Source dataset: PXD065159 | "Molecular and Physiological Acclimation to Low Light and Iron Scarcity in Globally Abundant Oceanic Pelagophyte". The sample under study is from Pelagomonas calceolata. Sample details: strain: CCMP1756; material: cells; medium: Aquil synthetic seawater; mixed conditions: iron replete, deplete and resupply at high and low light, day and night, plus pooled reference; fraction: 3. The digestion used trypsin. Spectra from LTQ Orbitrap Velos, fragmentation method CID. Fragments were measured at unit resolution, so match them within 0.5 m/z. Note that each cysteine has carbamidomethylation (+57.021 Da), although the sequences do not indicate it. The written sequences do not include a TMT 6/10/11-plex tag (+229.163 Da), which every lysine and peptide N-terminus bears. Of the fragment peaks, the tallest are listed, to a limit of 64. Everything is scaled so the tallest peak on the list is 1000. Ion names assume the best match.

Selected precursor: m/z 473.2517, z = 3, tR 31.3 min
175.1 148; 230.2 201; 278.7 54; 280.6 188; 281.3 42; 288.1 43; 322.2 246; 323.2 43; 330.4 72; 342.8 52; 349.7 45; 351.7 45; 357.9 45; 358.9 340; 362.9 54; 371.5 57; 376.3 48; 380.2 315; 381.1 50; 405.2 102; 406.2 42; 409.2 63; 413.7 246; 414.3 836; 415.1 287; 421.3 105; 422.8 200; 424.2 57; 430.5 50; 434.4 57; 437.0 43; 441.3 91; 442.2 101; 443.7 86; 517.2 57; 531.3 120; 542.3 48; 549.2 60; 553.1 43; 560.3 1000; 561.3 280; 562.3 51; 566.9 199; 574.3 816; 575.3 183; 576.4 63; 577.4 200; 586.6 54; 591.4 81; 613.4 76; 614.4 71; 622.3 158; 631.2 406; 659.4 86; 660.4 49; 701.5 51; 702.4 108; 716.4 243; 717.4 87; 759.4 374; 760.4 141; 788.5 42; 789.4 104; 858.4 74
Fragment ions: 175.1 [y1] | 322.2 [y2] | 560.3 [y4] | 280.6 [y4++] | 659.4 [y5] | 716.4 [y6] | 358.9 [y6++] | 422.8 [y7++] | 574.3 [b3] | 702.4 [b4] | 759.4 [b5] | 380.2 [b5++] | 858.4 [b6] | 622.3 [b9++] | 542.3 [y4-H2O] | 413.7 [y7-H2O++] | 230.2 [y3++ or b2++] | 441.3 [b2-H2O or y3-H2O] | 442.2 [y3-NH3 or b2-NH3] | 561.3 [y4 13C] | 575.3 [b3 13C] | 660.4 [y5 13C] | 717.4 [y6 13C] | 760.4 [b5 13C]
Top candidate: QTDQGVTHFR
Confidence: 99%
Formula: C58[13C]4H97N18[15N]O19
Mass error: +1.4 ppm
Intensity explained: 59%
Order taken from the database: Q1-D3, T7-H8